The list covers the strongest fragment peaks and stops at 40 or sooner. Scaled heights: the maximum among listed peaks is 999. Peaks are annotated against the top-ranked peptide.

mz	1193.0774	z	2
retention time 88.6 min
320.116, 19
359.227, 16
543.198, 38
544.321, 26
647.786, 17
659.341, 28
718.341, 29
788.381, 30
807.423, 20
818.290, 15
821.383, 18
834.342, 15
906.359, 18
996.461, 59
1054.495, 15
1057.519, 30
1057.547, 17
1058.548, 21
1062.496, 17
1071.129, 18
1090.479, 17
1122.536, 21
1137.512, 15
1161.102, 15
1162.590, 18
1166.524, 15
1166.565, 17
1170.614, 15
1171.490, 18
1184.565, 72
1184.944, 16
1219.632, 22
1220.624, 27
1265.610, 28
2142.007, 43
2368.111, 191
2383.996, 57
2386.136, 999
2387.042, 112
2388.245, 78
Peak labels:
544.321  y4
659.341  y5
718.341  b7
788.381  y6
1062.496  y8-17
1166.524  y9
1184.565  precursor-17^2
1219.632  b12
1265.610  y10
2142.007  y18
Best match: AATIM(+15.99)DVTTSLVSQYEDQLQR (90%)
Elemental formula: C100H165N27O38S | Calculated monoisotopic mass: 2384.1530 Da | Mass error: -5.3 ppm | Explained intensity: 14% | Backbone bonds with an ion: 7 of 20 | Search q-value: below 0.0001 | Residues whose order the peaks leave open: A1-T3, I4-V7, T8-L11, S13-Y15, Q18-R21

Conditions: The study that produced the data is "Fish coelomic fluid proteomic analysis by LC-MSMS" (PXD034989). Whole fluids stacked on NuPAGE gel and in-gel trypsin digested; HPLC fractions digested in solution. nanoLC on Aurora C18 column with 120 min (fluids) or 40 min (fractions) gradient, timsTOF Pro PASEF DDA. Enzyme: trypsin. Source instrument: timsTOF Pro.